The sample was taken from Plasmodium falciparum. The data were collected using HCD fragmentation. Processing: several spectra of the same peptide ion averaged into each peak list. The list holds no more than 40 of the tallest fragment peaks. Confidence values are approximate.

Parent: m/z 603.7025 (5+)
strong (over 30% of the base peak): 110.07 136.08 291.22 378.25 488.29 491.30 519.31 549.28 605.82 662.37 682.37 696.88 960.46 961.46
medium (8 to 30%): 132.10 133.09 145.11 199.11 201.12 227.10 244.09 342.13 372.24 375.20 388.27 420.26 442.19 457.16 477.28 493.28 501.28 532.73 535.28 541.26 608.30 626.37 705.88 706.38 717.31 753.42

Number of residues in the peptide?
25 residues long.

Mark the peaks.
110.07,Imm-H
145.11,intact tag
199.11,internal-PE-CO
201.12,internal-LS
227.10,internal-PE
244.09,internal-AGD
291.22,y(1)
342.13,internal-PED
375.20,b(2)
378.25,y(2)
457.16,internal-PEDD
488.29,b(3)
493.28,y(3)
532.73,y(8)++
549.28,b(8)++
605.82,b(9)++
608.30,y(4)
662.37,b(10)++
696.88,b(11)-H2O++
705.88,b(11)++
706.38,b(11)++ isotope
753.42,b(12)-H2O++

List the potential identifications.
(itraq4)-TEIPNFNHLLSIIAGDAPEDDDDSK(itraq4)
Reliability: very strong, 99%

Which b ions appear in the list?
b2, b3, b8, b9, b10 and b11.

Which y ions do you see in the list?
y1, y2, y3, y4 and y8.